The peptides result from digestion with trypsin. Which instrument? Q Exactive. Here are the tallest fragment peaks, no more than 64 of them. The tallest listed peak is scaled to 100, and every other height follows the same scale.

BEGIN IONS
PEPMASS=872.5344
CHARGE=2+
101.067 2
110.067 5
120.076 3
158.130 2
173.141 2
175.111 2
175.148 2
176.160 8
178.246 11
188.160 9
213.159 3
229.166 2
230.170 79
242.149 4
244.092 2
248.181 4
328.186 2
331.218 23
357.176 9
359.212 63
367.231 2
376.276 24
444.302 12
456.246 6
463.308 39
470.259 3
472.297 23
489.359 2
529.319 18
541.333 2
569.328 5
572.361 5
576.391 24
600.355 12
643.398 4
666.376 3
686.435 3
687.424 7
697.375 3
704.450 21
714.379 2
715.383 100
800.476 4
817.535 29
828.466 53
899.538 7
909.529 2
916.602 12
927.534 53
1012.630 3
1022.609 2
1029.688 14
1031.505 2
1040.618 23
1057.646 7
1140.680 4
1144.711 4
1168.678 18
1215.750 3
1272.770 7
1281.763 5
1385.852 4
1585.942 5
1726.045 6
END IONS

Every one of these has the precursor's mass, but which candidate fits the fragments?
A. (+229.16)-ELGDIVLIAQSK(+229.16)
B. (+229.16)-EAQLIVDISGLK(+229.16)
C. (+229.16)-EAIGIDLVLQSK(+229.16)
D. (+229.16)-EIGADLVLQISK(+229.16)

The answer is (+229.16)-EIGADLVLQISK(+229.16), option D. Matched b and y ions stand at 9 for A, 4 for B, 11 for C and 21 for D.

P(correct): 0.99
Peak labels: LV internal at 213.159, whole tag at 230.170, LQ internal at 242.149, GAD internal at 244.092, DLV internal at 328.186, a1+ at 331.218, IGAD internal at 357.176, b1+ at 359.212, y1+ at 376.276, a2+ at 444.302, y2+ at 463.308, b2+ at 472.297, b3+ at 529.319, a4+ at 572.361, y3+ at 576.391, b4+ at 600.355, y4-H2O+ at 686.435, y4-NH3+ at 687.424, b5-H2O+ at 697.375, y4+ at 704.450, b5+ at 715.383, a6+ at 800.476, y5+ at 817.535, b6+ at 828.466, a7+ at 899.538, b7-H2O+ at 909.529, y6+ at 916.602, b7+ at 927.534, a8+ at 1012.630, b8-H2O+ at 1022.609, y7+ at 1029.688, b8+ at 1040.618, a9+ at 1140.680, y8+ at 1144.711, b9+ at 1168.678, y9+ at 1215.750, y10+ at 1272.770, b10+ at 1281.763, y11+ at 1385.852